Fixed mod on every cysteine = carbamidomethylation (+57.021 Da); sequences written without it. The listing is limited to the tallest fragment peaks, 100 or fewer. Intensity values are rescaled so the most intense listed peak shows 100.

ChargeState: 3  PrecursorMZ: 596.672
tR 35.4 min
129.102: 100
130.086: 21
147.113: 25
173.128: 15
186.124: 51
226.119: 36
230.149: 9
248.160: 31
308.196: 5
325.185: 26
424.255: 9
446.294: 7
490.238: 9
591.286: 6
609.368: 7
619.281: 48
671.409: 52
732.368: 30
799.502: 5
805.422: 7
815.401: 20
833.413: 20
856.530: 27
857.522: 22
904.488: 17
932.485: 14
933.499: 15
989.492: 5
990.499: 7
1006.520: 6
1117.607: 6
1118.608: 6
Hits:
* REGFELTVGKPQVVTK (almost certain, 99%)
Mods: none | Monoisotopic mass: 1786.9941 Da | Share of listed intensity explained: 88% | Backbone bonds with an ion: 10 of 15 | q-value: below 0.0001 | Order not fixed by the main ion series: R1-F4, P11-Q12
What each peak is: y1 = 147.113, y2 = 248.160, y4 = 446.294, y6 = 671.409, y7 = 799.502, y8 = 856.530, b4 = 490.238, b5 = 619.281, b6 = 732.368, b7 = 833.413, b8 = 932.485, b9 = 989.492, b10 = 1117.607, y1-H2O = 129.102, y1-NH3 = 130.086, y2-H2O = 230.149, b7-H2O = 815.401, a5 = 591.286, a7 = 805.422, a8 = 904.488, int GK = 186.124, int PQ = 226.119, int PQV = 325.185, int PQVV = 424.255, b10 iso1 = 1118.608

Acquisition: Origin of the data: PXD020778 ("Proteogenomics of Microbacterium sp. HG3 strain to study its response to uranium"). Origin (species): Microbacterium sp. Experimental condition: strain: HG3. Protein cleavage by trypsin. Run on Q Exactive HF.